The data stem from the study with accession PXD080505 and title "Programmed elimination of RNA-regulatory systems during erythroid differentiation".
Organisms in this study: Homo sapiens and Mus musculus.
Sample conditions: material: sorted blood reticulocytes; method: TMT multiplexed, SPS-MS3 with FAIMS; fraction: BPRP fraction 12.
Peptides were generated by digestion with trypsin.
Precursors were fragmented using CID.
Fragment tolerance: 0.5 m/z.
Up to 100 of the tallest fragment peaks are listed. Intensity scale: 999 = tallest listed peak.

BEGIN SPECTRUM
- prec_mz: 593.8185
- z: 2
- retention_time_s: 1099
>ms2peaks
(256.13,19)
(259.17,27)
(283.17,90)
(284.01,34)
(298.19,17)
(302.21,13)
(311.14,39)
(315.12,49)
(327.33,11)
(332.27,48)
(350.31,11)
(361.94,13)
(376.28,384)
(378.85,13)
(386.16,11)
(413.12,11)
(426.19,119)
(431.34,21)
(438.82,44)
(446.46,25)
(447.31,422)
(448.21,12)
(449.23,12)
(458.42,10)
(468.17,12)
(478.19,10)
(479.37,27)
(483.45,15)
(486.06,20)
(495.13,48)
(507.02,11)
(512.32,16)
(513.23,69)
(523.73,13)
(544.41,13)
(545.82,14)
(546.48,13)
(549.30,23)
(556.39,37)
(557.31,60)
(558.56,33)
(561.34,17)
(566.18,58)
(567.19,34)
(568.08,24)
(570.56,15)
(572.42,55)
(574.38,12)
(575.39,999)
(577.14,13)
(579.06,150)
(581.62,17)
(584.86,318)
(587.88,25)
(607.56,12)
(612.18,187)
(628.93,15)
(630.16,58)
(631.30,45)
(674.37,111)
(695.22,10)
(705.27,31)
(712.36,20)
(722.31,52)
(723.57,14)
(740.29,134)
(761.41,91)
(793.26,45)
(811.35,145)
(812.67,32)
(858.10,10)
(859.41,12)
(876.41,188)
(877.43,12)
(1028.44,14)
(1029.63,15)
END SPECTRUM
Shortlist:
- YFDSVQAK(tmt) (confidence 99%)
Theoretical neutral mass: 1185.6233 Da; Matched intensity: 74%
Matched peaks: 376.28 (y1), 447.31 (y2), 575.39 (y3), 674.37 (y4), 761.41 (y5), 876.41 (y6), 438.82 (y6 2+), 311.14 (b2), 426.19 (b3), 513.23 (b4), 612.18 (b5), 740.29 (b6), 811.35 (b7), 557.31 (y3-H2O), 495.13 (b4-H2O), 722.31 (b6-H2O), 793.26 (b7-H2O), 283.17 (a2), 712.36 (a6), 584.86 (p-H2O 2+), 448.21 (y2 isotope), 877.43 (y6 isotope)